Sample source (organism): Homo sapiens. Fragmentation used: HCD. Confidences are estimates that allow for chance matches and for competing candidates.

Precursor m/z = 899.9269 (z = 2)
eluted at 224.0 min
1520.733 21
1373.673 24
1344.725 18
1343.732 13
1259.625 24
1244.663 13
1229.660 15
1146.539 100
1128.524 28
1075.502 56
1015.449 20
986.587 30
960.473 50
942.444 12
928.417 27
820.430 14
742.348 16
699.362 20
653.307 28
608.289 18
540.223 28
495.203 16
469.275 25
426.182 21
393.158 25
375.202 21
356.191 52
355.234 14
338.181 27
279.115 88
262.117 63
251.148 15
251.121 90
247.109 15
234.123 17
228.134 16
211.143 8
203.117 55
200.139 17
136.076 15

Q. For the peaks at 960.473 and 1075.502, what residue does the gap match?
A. Observed 115.029, residue mass 115.027, matched to aspartate (D).

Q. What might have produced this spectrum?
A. FMFNIADGGFTELHSL
Chance of being right: 99%
Other candidates: none in contention

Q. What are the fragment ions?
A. [(356.191, "y3"), (469.275, "y4"), (699.362, "y6"), (960.473, "y9"), (1075.502, "y10"), (1146.539, "y11"), (1259.625, "y12"), (1373.673, "y13"), (1520.733, "y14"), (279.115, "b2"), (426.182, "b3"), (540.223, "b4"), (653.307, "b5"), (338.181, "y3-H2O"), (1128.524, "y11-H2O"), (251.121, "a2"), (200.139, "int NI-CO"), (228.134, "int NI"), (234.123, "int FN-CO"), (251.148, "int LH"), (262.117, "int FN"), (375.202, "int FNI"), (393.158, "int MFN")]

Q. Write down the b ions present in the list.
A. b2, b3, b4 and b5.

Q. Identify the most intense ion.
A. m/z 1146.539 represents y11, namely the last 11 residues (ADGGFTELHSL), charge 1+.

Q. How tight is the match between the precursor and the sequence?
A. The error is -0.2 ppm, given a calculated m/z of 899.9271.

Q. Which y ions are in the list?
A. y3, y4, y6, y9, y10, y11, y12, y13 and y14.